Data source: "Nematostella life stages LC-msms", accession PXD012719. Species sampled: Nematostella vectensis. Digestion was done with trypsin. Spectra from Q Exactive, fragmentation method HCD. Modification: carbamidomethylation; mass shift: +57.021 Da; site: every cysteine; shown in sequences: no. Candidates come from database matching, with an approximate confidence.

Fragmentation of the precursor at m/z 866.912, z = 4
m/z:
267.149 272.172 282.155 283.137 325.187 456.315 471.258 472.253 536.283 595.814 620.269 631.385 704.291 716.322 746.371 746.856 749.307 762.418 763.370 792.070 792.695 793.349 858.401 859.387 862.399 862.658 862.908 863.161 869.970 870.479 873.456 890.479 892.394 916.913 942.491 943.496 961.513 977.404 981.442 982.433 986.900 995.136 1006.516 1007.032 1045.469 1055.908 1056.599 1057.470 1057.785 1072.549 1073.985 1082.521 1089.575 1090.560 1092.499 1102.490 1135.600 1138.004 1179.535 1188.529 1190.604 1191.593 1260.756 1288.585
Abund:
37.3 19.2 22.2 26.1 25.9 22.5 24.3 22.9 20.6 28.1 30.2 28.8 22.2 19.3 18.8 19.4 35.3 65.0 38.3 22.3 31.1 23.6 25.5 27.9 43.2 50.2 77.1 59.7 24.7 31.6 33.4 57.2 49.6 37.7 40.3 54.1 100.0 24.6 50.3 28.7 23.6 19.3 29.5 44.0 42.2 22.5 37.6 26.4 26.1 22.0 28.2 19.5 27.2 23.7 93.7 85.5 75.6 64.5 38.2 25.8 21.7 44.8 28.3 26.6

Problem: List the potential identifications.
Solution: (-17.03)-QELEHELDDLNERLDEQGGATQAQMELNKK
Assignment confidence: 0.99
Other candidates: n/a

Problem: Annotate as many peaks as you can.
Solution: {"y8": 961.513, "b19 2+": 1102.490, "precursor-NH3 4+ isotope": 862.908, "y6": 762.418, "b20 2+": 1138.004, "precursor-NH3 4+ 2nd isotope": 863.161, "y7": 890.479, "y8-H2O": 943.496, "b16 2+": 981.442, "precursor-NH3 4+": 862.658, "b7": 862.399, "b17 2+": 1045.469, "b21-H2O 2+": 1179.535, "b15 2+": 916.913, "b6": 749.307, "y7-NH3": 873.456, "b21 3+": 792.695, "b5": 620.269, "y5": 631.385, "b18 2+": 1073.985, "y10 2+": 595.814, "y9": 1089.575, "b21 2+": 1188.529, "b8": 977.404, "y8-H2O 2+": 472.253, "y9-NH3": 1072.549, "y10": 1190.604, "y9-H2O 2+": 536.283, "b18 3+": 716.322}

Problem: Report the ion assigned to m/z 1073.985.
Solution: m/z 1073.985 = b18 2+; the first 18 residues (QELEHELDDLNERLDEQG), charge 2+.

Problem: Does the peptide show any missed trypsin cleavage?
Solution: The chain stayed uncut after R13 and K29, which makes 2.